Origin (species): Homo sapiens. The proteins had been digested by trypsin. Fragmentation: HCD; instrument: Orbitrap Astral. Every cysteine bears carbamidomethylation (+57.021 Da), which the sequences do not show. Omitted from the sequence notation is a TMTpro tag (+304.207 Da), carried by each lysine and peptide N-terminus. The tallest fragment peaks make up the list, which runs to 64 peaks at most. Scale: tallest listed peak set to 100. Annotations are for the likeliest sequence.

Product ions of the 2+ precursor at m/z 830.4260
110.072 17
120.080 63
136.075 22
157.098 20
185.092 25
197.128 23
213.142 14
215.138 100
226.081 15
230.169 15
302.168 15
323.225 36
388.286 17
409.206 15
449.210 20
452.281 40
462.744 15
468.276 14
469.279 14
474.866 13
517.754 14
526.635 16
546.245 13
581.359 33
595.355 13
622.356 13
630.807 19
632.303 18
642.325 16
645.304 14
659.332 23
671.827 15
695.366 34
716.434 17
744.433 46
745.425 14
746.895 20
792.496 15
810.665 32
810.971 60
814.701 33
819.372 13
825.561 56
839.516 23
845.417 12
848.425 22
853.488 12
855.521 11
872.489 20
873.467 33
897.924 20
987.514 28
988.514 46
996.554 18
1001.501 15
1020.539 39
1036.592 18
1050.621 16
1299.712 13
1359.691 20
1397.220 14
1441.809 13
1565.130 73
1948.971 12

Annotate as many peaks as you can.
m/z 136.075: Imm-Y
m/z 197.128: y2-18
m/z 215.138: y2
m/z 302.168: y3
m/z 468.276: b1
m/z 581.359: b2
m/z 716.434: a3
m/z 744.433: b3
m/z 873.467: b4
m/z 987.514: b5

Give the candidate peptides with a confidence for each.
YLYENLEESPV
Estimated probability: 0.99
Other possibilities: nothing close

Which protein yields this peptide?
Saccharopine dehydrogenase-like oxidoreductase (SCCPDH, Q8NBX0), residues 262 to 272.